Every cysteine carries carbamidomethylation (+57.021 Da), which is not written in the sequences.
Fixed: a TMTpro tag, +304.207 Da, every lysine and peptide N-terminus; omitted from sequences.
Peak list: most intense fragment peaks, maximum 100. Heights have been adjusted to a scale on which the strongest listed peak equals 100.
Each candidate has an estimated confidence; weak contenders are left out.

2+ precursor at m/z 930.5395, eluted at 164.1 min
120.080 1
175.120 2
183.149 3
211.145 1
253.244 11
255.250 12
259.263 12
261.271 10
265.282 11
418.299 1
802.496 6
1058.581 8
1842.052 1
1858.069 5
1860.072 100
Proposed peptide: LAVVDPLFGMQPIR 60%
Peaks accounted for:
| m/z | ion |
|---|---|
| 120.080 | immonium F |
| 175.120 | y1 |
| 418.299 | b1 |
| 802.496 | b5 |
| 1058.581 | y9 |
| 1860.072 | prec |

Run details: Sample species: Cricetulus griseus. Experimental condition: run type: fraction series; strain: CHO-K1 GS; material: cells; extract: tryptic peptides, high pH reversed-phase fraction; fraction: fraction 4. The proteins underwent trypsin digestion. Recorded on timsTOF Pro.